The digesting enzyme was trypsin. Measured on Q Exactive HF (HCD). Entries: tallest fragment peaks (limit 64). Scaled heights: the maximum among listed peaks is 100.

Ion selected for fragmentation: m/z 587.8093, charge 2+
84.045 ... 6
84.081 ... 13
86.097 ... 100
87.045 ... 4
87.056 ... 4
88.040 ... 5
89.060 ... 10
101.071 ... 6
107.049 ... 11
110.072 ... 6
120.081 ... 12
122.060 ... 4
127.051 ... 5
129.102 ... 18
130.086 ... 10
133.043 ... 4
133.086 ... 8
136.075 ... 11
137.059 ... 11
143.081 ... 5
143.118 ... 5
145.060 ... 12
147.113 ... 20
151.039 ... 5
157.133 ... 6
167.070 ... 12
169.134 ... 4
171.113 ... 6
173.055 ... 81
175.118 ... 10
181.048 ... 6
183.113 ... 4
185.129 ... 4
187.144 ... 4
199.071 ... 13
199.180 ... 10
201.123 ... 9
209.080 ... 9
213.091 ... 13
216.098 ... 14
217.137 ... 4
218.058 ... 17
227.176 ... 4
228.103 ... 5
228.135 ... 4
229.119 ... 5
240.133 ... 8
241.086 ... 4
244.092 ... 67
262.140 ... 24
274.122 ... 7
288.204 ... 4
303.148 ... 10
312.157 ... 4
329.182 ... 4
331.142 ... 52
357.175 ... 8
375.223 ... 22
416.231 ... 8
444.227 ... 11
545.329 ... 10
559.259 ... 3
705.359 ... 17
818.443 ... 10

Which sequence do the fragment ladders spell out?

The precursor ion at m/z 587.8093 carries charge 2+, so its neutral mass is 1173.604 Da.

Reading from the C-terminal end, the y series starts at water plus a proton (19.018):
y1 147.113: +128.095 = K
y2 262.140: +115.027 = D
y3 375.223: +113.083 = L/I
y5 545.329: +170.106 = maybe A + V, or G + L/I; order not shown
y6 705.359: +160.030 = C(+57.02)
y7 818.443: +113.084 = L/I
Beyond the last y ion, up to the whole peptide (MH+): 356.17 = an unresolved gap

The b ions, taken from the N-terminus, build up from a proton (1.007):
b2 173.055: +172.048 = maybe D + G; order not shown
b3 244.092: +71.037 = A
b4 357.175: +113.083 = L/I

From these steps alone: <172.048>ALLC(+57.02)<170.106>LDK. L = Leu or Ile.

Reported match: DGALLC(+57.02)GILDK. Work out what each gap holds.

The gap of 172.048 is DG, calculated 172.048.
The gap of 170.106 is GI, calculated 170.106.
Total: 1173.606 Da calculated, 1173.604 Da from the precursor.

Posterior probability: 0.99
Fragment annotation: [(84.081, "imm(K-NH3)"), (86.097, "imm(L/I)"), (88.040, "a1"), (129.102, "y1-H2O"), (130.086, "y1-NH3"), (133.043, "imm(C(cam))"), (143.118, "int(GI-CO)"), (145.060, "a2"), (147.113, "y1"), (157.133, "int(AL-CO)"), (171.113, "int(GI)"), (173.055, "b2"), (185.129, "int(AL)"), (199.180, "int(LL-CO)"), (201.123, "int(LD-CO)"), (216.098, "a3"), (218.058, "int(C(+57.02)G)"), (227.176, "int(LL)"), (229.119, "int(LD)"), (244.092, "b3"), (262.140, "y2"), (274.122, "int(LC(+57.02))"), (329.182, "a4"), (331.142, "int(LC(+57.02)G)"), (357.175, "b4"), (375.223, "y3"), (444.227, "int(LLC(+57.02)G)"), (545.329, "y5"), (705.359, "y6"), (818.443, "y7")]